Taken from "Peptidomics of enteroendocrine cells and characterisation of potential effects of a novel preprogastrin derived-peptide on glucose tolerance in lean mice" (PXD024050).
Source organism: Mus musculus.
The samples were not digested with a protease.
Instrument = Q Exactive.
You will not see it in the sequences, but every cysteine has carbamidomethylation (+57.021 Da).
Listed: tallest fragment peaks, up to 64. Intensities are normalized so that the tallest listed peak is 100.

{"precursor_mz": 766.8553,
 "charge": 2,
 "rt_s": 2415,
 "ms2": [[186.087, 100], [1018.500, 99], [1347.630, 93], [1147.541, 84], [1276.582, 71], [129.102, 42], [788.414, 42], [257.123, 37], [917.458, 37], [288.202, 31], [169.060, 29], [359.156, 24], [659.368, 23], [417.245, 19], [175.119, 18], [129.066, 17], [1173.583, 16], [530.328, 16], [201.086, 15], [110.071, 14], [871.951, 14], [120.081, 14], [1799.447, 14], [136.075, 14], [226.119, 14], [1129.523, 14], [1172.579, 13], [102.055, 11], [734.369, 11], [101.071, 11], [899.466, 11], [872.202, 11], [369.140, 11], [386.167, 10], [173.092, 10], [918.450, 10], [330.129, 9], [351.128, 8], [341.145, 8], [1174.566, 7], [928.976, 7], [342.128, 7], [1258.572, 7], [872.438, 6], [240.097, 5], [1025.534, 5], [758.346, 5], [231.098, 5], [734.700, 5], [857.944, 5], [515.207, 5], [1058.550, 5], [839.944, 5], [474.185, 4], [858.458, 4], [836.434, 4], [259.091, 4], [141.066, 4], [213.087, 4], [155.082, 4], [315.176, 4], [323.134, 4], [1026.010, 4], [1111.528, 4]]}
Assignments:
- 101.071: Q immonium
- 102.055: E immonium
- 169.060: b(2)-NH3
- 173.092: int(AE-CO)
- 175.119: y(1)
- 186.087: b(2)
- 201.086: int(AE)
- 213.087: int(ET-H2O)
- 231.098: int(ET)
- 240.097: b(3)-NH3
- 257.123: b(3)
- 259.091: int(EE)
- 288.202: y(2)
- 330.129: int(AEE)
- 369.140: b(4)-NH3
- 386.167: b(4)
- 417.245: y(3)
- 515.207: b(5)
- 530.328: y(4)
- 659.368: y(5)
- 758.346: precursor-NH3++
- 788.414: y(6)
- 917.458: y(7)
- 1018.500: y(8)
- 1129.523: y(9)-H2O
- 1147.541: y(9)
- 1258.572: y(10)-H2O
- 1276.582: y(10)
- 1347.630: y(11)
Proposed sequence: GQAEETEEELEIR (confidence 0.99)
Modified residues: none
Formula: C62H101N17O28
Mass error: -2.7 ppm
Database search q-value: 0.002
Source protein: Appetite-regulating hormone (Ghrl, Q9EQX0)
Residues: 63-75
Taxon: Mus musculus
Stretches of unproven order: G1-Q2